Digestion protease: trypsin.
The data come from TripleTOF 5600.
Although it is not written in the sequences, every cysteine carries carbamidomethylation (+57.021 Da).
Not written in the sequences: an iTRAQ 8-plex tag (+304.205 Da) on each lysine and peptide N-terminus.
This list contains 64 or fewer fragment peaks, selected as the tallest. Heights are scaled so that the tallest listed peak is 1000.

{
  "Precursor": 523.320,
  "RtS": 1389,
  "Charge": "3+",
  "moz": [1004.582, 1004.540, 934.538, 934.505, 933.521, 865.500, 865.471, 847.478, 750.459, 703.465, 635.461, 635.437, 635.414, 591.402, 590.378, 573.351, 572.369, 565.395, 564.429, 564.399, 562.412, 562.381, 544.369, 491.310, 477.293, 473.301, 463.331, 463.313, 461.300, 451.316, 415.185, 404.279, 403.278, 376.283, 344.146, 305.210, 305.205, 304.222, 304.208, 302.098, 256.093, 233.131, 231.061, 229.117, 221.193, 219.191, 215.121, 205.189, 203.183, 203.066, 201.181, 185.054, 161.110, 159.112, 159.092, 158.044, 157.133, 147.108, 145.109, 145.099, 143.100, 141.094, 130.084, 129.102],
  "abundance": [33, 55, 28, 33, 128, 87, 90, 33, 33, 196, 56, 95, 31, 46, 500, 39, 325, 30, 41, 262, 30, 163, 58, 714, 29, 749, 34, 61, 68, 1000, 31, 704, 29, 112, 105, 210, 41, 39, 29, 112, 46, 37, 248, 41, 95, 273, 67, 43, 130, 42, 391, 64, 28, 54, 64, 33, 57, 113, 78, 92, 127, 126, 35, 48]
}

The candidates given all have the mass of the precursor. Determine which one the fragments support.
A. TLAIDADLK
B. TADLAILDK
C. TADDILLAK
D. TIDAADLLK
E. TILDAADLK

Which one? A, TLAIDADLK.

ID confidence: 85%
Alternative assignments: TLAIDDALK: 15%
Interpreted peaks for the first candidate: 451.316 = y1 +K | 564.399 = y2 +L | 750.459 = y4 +AD | 865.500 = y5 +D | 590.378 = b3 +TLA | 703.465 = b4 +I | 1004.540 = b7 +DAD | 847.478 = y5-H2O | 573.351 = y8-NH3^2 | 572.369 = b3-H2O | 562.381 = a3 | 302.098 = int. DAD | 305.210 = intact tag